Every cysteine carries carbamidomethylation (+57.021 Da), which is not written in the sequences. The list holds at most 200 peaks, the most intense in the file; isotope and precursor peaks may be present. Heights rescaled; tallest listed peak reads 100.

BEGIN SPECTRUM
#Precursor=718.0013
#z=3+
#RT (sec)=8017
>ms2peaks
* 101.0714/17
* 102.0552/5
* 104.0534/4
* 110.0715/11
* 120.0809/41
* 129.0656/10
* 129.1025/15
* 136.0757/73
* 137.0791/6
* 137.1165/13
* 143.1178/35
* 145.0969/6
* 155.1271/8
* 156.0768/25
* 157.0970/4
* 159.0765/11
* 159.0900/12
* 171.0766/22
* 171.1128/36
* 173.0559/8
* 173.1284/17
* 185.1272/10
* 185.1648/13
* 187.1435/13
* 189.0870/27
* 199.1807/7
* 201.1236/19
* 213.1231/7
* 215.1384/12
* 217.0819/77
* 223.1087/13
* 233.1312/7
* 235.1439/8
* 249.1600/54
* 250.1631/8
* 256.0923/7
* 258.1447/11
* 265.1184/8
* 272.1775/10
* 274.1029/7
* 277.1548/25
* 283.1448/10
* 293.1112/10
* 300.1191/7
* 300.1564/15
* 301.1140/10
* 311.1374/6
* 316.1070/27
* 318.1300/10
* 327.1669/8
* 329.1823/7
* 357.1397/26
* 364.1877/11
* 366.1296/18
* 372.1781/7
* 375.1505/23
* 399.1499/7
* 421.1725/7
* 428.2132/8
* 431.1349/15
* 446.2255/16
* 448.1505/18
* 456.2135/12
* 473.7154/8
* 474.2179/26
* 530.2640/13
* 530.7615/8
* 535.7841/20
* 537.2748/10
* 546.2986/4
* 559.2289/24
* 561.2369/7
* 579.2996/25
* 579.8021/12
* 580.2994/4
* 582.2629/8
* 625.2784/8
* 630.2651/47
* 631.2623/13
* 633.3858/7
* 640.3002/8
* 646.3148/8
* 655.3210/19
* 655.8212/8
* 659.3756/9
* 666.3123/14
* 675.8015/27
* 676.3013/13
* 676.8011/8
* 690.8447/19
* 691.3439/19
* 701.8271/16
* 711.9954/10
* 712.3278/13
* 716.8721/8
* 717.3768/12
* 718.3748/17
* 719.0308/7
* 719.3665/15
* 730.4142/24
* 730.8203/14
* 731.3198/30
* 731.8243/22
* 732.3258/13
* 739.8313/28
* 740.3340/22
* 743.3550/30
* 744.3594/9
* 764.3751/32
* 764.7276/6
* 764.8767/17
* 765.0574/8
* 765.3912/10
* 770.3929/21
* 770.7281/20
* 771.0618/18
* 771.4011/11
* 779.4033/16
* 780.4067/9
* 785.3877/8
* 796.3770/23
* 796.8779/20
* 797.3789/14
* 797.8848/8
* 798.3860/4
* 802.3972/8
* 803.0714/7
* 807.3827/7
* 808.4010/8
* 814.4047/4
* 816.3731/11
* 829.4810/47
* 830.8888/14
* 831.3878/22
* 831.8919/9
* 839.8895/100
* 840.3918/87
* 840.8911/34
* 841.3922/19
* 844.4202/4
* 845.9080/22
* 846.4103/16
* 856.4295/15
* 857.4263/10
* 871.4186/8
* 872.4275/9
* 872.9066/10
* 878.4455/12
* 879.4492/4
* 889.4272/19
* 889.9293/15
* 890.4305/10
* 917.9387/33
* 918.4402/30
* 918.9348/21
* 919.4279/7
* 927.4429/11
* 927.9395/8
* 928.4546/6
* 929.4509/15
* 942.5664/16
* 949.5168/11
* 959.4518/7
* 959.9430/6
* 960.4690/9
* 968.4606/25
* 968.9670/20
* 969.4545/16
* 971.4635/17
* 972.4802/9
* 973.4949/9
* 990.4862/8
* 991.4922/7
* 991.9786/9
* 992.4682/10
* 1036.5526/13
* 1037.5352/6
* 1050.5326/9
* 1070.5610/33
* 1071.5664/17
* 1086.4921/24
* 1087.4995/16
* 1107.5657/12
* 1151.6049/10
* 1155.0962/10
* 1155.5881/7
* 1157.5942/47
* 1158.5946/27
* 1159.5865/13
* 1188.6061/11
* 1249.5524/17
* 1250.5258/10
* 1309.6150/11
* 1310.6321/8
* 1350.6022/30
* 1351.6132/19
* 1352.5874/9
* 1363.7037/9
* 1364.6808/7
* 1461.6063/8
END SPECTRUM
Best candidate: TDTGVSLQTYDDLLAKDCH (99%)
PTMs: only the fixed ones
Elemental formula: C90H142N24O35S
Calculated monoisotopic mass: 2150.9790 Da
Error: +1.4 ppm
Backbone bonds with an ion: 17 of 18
Measured neutral mass: 2150.982 Da
Residues whose order the peaks leave open: T1-D2
Fragment matches: 101.0714 is immonium Q | 110.0715 is immonium H | 129.1025 is internal GV-CO | 136.0757 is immonium Y | 137.0791 is immonium Y 13C | 156.0768 is y1 | 157.0970 is internal GV | 159.0765 is internal TG | 173.1284 is internal SL-CO | 185.1272 is internal LA | 189.0870 is a2 | 201.1236 is internal SL | 217.0819 is b2 | 256.0923 is internal DTG-H2O | 258.1447 is internal TGV | 265.1184 is internal TY | 274.1029 is internal DTG | 300.1191 is b3-H2O | 316.1070 is y2 | 318.1300 is b3 | 329.1823 is internal SLQ | 357.1397 is b4-H2O | 372.1781 is y6++ | 375.1505 is b4 | 431.1349 is y3 | 446.2255 is a5 | 456.2135 is b5-H2O | 474.2179 is b5 | 559.2289 is y4 | 625.2784 is y10++ | 630.2651 is y5 | 675.8015 is y11++ | 676.3013 is y11++ 13C | 676.8011 is y11++ 13C2 | 711.9954 is p-H2O+++ | 712.3278 is p-H2O+++ 13C | 730.8203 is y12-H2O++ | 731.3198 is y12-NH3++ | 731.8243 is y12-NH3++ 13C | 732.3258 is y12-NH3++ 13C2 | 739.8313 is y12++ | 740.3340 is y12++ 13C | 743.3550 is y6 | 744.3594 is y6 13C | 796.3770 is y13++ | 796.8779 is y13++ 13C | 797.3789 is y13++ 13C2 | 797.8848 is y13++ 13C3 | 802.3972 is b8 | 830.8888 is y14-H2O++ | 831.3878 is y14-NH3++ | 831.8919 is y14-NH3++ 13C | 839.8895 is y14++ | 840.3918 is y14++ 13C | 840.8911 is y14++ 13C2 | 841.3922 is y14++ 13C3 | 856.4295 is y7 | 857.4263 is y7 13C | 889.4272 is y15++ | 889.9293 is y15++ 13C | 890.4305 is y15++ 13C2 | 917.9387 is y16++ | 918.4402 is y16++ 13C | 918.9348 is y16++ 13C2 | 959.4518 is y17-H2O++ | 968.4606 is y17++ | 968.9670 is y17++ 13C | 971.4635 is y8 | 1086.4921 is y9 | 1087.4995 is y9 13C | 1249.5524 is y10 | 1350.6022 is y11 | 1351.6132 is y11 13C

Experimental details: Sample from Homo sapiens. Sample conditions: material: FFPE prostate tissue; extract: whole cell protein extract; method: super-SILAC spike-in, SAX fractionation, Q Exactive. Dissociation method: HCD.